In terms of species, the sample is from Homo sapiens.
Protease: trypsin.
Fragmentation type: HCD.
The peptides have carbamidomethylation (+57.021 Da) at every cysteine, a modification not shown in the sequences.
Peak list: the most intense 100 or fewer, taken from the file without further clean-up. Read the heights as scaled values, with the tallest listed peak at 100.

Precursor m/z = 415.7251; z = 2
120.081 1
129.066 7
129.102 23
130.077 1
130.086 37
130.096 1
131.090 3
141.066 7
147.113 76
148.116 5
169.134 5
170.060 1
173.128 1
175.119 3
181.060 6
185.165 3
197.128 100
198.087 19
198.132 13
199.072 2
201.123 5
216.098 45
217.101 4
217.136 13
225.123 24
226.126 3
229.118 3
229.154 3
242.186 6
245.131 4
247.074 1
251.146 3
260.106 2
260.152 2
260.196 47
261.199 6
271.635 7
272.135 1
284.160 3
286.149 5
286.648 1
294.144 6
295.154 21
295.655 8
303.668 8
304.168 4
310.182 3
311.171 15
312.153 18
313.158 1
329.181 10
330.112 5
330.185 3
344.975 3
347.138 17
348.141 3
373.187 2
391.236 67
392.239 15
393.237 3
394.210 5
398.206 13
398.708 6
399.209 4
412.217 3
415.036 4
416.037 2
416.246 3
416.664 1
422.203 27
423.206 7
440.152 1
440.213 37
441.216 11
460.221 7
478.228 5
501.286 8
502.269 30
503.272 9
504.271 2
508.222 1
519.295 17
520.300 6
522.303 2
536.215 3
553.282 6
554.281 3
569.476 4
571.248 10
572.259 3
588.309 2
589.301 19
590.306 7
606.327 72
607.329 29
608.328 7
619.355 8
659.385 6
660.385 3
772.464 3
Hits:
#1 (pyro)-QLSQMLK, 0.99
Modified residues: cyclisation to pyroglutamate on the N-terminus; Monoisotopic mass: 829.4368 Da; Error: -1.4 ppm; Cleavages seen: 5 of 6; Protein match: Inositol 1,4,5-trisphosphate-gated calcium channel ITPR3 (ITPR3, Q14573); Location: 2095-2101
Explained peaks:
- 197.128: a2+
- 147.113: y1+
- 606.327: y5+
- 391.236: y3+
- 260.196: y2+
- 216.098: SQ internal
- 440.213: b4+
- 130.086: y1-NH3+
- 502.269: y4-NH3+
- 607.329: y5+ 13C
- 422.203: b4-H2O+
- 225.123: b2+
- 129.102: y1-H2O+
- 295.154: y5-NH3++
- 198.087: SQ-H2O internal
- 589.301: y5-NH3+
- 312.153: b3+
- 519.295: y4+
- 347.138: SQM internal
- 392.239: y3+ 13C
- 311.171: LSQ-H2O internal
- 198.132: a2+ 13C
- 217.136: ML-CO internal
- 441.216: b4+ 13C
- 571.248: b5+
- 329.181: LSQ internal
- 503.272: y4-NH3+ 13C
- 501.286: y4-H2O+
- 295.655: y5-NH3++ 13C
- 303.668: y5++
- 590.306: y5-NH3+ 13C
- 608.328: y5+ 13C2
- 460.221: LSQM internal
- 423.206: b4-H2O+ 13C
- 520.300: y4+ 13C
- 261.199: y2+ 13C
- 294.144: b3-H2O+
- 242.186: y2-H2O+
- 148.116: y1+ 13C
- 201.123: LS internal
- 304.168: y5++ 13C
- 217.101: SQ internal 13C
- 245.131: ML internal
- 284.160: a3+
- 131.090: y1-NH3+ 13C
- 348.141: SQM internal 13C
- 226.126: b2+ 13C
- 412.217: a4+
- 330.185: LSQ internal 13C
- 260.106: QM internal
- 373.187: QML internal
- 260.152: y4++
- 504.271: y4-NH3+ 13C2
- 313.158: b3+ 13C
- 173.128: LS-CO internal